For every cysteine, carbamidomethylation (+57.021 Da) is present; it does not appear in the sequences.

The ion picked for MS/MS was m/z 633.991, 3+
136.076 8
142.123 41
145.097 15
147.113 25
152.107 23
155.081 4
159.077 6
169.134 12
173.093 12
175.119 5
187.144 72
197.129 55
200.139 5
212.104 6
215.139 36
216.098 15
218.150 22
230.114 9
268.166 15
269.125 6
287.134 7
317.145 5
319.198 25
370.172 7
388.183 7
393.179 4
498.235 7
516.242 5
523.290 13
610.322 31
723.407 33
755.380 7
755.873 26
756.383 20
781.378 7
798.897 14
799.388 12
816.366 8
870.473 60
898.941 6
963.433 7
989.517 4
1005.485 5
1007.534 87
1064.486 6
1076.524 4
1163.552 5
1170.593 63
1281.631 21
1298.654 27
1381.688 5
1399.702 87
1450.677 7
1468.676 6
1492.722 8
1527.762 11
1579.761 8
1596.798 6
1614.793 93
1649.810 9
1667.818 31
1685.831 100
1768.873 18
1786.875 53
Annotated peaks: 147.11 is y1 | 218.15 is y2 | 319.20 is y3 | 523.29 is y5 | 610.32 is y6 | 723.41 is y7 | 870.47 is y8 | 1007.53 is y9 | 1170.59 is y10 | 1298.65 is y11 | 1399.70 is y12 | 1527.76 is y13 | 1614.79 is y14 | 1685.83 is y15 | 1786.88 is y16 | 215.14 is b2 | 200.14 is y2-H2O | 989.52 is y9-H2O | 1281.63 is y11-NH3 | 1381.69 is y12-H2O | 755.38 is y13-H2O^2 | 755.87 is y13-NH3^2 | 798.90 is y14-H2O^2 | 799.39 is y14-NH3^2 | 1667.82 is y15-H2O | 1768.87 is y16-H2O | 197.13 is b2-H2O | 268.17 is b3-H2O | 187.14 is a2 | 145.10 is TA-CO internal | 155.08 is TA-H2O internal | 159.08 is AS internal | 173.09 is TA internal | 212.10 is QT-H2O internal | 216.10 is SQ internal | 230.11 is QT internal | 269.13 is ASQ-H2O internal | 287.13 is ASQ internal | 317.15 is SQT internal | 388.18 is TASQ internal | 393.18 is TQY internal | 136.08 is imm Y | 756.38 is y13-NH3^2+i
Rank 1: LTASQTQYHFLSGFTAK
Match confidence: firm
Not ruled out: n/a
Theoretical neutral mass: 1898.9527 Da
Backbone bonds with an ion: 15 of 16
Observed mass: 1898.951 Da
Order taken from the database: G13-F14

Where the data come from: The sample was prepared from Enterobacter cloacae. Recorded for this sample: strain: ATCC 23355; material: cell lysate; extract: streptavidin enrichment of click-labelled proteins. The digestion used trypsin. The instrument was Q Exactive Plus. These are deconvoluted peaks, so an ion of higher charge, the precursor included, can appear at its 1+ m/z.